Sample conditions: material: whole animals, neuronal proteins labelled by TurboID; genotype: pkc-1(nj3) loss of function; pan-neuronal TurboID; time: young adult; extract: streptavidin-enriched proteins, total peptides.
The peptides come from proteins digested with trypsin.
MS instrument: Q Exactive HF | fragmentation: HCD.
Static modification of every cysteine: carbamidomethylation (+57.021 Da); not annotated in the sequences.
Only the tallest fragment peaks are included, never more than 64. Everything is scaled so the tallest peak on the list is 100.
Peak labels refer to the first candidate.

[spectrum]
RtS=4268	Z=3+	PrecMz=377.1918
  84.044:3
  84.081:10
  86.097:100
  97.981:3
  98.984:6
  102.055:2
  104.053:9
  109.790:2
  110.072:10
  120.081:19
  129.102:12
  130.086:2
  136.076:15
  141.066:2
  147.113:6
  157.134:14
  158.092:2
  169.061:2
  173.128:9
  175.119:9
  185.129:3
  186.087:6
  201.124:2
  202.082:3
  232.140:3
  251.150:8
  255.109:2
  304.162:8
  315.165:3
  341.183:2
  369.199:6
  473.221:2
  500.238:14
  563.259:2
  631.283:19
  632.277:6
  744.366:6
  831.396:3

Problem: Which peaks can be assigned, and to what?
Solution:
y1: 175.12
y2: 232.14
y3: 369.20
y4: 500.24
y5: 631.28
y6: 744.37
y7: 831.40
y8++: 473.22
b2: 185.13
y1-NH3: 158.09
a2: 157.13
internal SL-CO: 173.13
internal AN: 186.09
internal SL: 201.12
internal NS: 202.08
internal NSL: 315.17
Imm-L/I: 86.10
Imm-M: 104.05
Imm-H: 110.07

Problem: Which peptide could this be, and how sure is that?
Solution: LANSLMMHGR (0.99)